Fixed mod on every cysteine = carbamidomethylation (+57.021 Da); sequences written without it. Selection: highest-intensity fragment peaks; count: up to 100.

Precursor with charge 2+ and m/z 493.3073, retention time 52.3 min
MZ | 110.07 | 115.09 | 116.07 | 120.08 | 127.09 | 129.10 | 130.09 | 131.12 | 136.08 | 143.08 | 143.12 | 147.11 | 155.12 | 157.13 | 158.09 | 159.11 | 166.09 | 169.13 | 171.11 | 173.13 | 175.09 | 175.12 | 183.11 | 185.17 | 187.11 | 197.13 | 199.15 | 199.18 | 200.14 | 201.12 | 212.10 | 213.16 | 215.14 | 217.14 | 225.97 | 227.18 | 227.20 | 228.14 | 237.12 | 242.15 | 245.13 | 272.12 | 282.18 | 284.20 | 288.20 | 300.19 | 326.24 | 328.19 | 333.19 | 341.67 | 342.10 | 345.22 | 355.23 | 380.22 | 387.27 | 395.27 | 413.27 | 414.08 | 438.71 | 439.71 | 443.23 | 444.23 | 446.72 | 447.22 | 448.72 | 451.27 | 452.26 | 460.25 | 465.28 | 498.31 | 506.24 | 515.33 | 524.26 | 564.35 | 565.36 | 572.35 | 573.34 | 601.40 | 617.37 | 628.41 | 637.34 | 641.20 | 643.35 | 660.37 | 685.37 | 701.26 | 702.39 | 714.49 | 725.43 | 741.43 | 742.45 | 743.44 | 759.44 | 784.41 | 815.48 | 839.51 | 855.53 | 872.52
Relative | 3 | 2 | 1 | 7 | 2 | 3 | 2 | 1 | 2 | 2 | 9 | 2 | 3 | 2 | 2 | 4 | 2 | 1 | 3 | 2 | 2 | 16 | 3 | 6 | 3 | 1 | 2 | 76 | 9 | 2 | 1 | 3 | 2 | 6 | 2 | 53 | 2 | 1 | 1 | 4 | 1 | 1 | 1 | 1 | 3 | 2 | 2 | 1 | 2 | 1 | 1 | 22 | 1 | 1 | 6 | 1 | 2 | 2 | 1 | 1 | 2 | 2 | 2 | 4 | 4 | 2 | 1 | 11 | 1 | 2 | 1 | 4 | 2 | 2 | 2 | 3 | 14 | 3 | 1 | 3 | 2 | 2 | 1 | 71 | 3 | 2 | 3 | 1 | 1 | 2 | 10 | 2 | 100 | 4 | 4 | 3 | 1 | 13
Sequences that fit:
#1 LLVSLDGLR (confident)
Modified residues: none | Elemental formula: C44H80N12O13 | Calculated monoisotopic mass: 984.5968 Da | Precursor error: +3.3 ppm | Explained intensity: 71% | Cleavages seen: 8 of 8 | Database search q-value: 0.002 | Taxon: Scophthalmus maximus
Peak assignments:
143.12: int GL-28
158.09: y1-17
159.11: int VS-28
171.11: int GL
173.13: int SL-28
175.12: y1
183.11: int SL-18
185.17: int LV-28
187.11: int VS
199.18: a2
201.12: int SL
213.16: int LV
227.18: b2
282.18: int LVS-18
288.20: y2
300.19: int LVS
326.24: b3
345.22: y3
380.22: y7^2
395.27: b4-18
460.25: y4
573.34: y5
660.37: y6
741.43: y7-18
759.44: y7
872.52: y8

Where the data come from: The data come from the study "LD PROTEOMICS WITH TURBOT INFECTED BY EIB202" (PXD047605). The sample is from Scophthalmus maximus. Liver homogenised in sucrose buffer, lipid droplets purified by ultracentrifugation and washing, proteins extracted; 4D label-free LC-MS/MS on Q Exactive HF. The sample: material: liver lipid droplets; time: 48 hours post-injection; treatment: PBS injection (control). Peptides were produced with trypsin as the protease. Data were collected with HCD fragmentation on Q Exactive HF.